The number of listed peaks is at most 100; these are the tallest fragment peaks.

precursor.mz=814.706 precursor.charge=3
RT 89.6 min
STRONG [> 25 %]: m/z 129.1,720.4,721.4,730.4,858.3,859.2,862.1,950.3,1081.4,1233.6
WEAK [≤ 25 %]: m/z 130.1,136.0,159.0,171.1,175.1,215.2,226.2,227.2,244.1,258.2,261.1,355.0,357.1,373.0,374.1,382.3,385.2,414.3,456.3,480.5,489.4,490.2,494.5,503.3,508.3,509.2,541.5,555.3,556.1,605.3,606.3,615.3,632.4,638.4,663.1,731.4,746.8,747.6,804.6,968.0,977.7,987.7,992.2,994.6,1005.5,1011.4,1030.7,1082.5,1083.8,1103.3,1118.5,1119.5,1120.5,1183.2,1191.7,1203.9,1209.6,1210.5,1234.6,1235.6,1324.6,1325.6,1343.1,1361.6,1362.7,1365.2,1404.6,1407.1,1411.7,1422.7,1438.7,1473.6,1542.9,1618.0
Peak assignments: 159.0: imm. W | 175.1: y1 | 258.2: b2 | 373.0: b3 | 490.2: y3-H2O | 503.3: b8++ | 508.3: y3 | 509.2: y3 isotope | 541.5: y8++ | 605.3: y9++ or y4-H2O | 615.3: b5 | 663.1: y10++ | 720.4: y5 | 721.4: y5 isotope | 730.4: b6 | 731.4: b6 isotope | 746.8: b12++ | 804.6: b13++ | 858.3: b7 | 862.1: b14++ | 950.3: y7 | 968.0: b16++ | 1005.5: b8 | 1081.4: y8 | 1082.5: y8 isotope | 1118.5: b9 | 1119.5: b9 isotope | 1209.6: y9 | 1210.5: y9 isotope | 1233.6: b10 | 1234.6: b10 isotope | 1324.6: y10 | 1325.6: y10 isotope | 1361.6: b11
Ranked matches:
  TRDELDQFLDKMDDPDFWR [confident]
Modified residues: none
Elemental formula: C107H156N28O36S
Explained intensity: 61%
Bonds covered: 14 of 18
From protein: Ribosome biogenesis protein BOP1 (Bop1, P97452)
Protein positions: 151-169
Neutral mass: 2441.096 Da
Residues whose order the peaks leave open: T1-R2, E4-L5, P15-D16, F17-W18

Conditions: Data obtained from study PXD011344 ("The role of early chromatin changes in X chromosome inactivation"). Sample species: Mus musculus. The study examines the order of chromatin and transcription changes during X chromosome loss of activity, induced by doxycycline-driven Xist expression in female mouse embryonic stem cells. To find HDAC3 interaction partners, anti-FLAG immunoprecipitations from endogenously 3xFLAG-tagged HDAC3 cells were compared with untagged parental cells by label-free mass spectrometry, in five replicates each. The sample: strain: TX1072 female embryonic stem cell line or derived clone; material: embryonic stem cell nuclear extract; extract: anti-FLAG immunoprecipitation, on-bead digest. Proteolytic enzyme: trypsin. MS2 spectra: HCD, acquired on Orbitrap Fusion. Expect fragment mass errors of up to 0.5 m/z.